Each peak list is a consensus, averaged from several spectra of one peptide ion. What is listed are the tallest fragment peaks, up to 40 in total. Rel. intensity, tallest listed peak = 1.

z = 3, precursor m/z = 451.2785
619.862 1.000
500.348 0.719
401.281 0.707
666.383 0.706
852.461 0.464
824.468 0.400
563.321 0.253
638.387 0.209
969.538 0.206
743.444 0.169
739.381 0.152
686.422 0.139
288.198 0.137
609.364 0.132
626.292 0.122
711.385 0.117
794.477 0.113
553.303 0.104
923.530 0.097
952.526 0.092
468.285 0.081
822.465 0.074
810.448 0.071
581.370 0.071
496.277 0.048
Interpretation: ILRPEGWVIIR - confident, 99%
PTMs: none | Molecular formula: C64H106N18O14 | Theoretical neutral mass: 1350.8136 Da | Share of listed intensity explained: 84% | Bond coverage: 8 of 10 | Residues the ladder does not order: P4-E5, I10-R11
Ions assigned:
288.198: y2
401.281: y3
496.277: LRPE internal
500.348: y4
563.321: y9^2
581.370: a5
609.364: b5
619.862: y10^2
638.387: a6
666.383: b6
686.422: y5
743.444: y6
824.468: a7
852.461: b7
969.538: y8

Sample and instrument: The sample analysed here came from Zea mays. Fragmentation was carried out by CID.